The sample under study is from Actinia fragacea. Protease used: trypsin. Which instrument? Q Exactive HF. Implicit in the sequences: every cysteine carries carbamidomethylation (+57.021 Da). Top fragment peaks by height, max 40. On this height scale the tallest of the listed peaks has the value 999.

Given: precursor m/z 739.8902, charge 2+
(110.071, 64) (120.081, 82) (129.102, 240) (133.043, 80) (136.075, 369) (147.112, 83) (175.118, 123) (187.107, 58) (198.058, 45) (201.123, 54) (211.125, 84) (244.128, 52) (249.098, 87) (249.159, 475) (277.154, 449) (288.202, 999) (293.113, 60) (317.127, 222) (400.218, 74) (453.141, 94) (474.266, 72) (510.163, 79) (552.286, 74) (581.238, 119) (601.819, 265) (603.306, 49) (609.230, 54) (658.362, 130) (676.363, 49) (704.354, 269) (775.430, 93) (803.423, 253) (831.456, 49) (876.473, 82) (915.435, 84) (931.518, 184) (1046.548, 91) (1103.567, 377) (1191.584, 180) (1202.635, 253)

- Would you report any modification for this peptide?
  No modification to report.

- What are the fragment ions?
  m/z 175.118: y1 +R
m/z 288.202: y2 +I
m/z 474.266: y4 +AD
m/z 603.306: y5 +E
m/z 704.354: y6 +T
m/z 803.423: y7 +V
m/z 931.518: y8 +K
m/z 1046.548: y9 +D
m/z 1103.567: y10 +G
m/z 552.286: y10²⁺
m/z 1202.635: y11 +V
m/z 601.819: y11²⁺
m/z 658.362: y12²⁺ +L
m/z 277.154: b2 +YL
m/z 676.363: b6
m/z 775.430: b7 +V
m/z 876.473: b8 +T
m/z 1191.584: b11 +EAD
m/z 249.159: a2
m/z 201.123: int VT
m/z 244.128: int DK
m/z 400.218: int VGDK
m/z 136.075: Imm-Y

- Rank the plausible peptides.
  YLVGDKVTEADIR
Confidence in the match: probable, 90%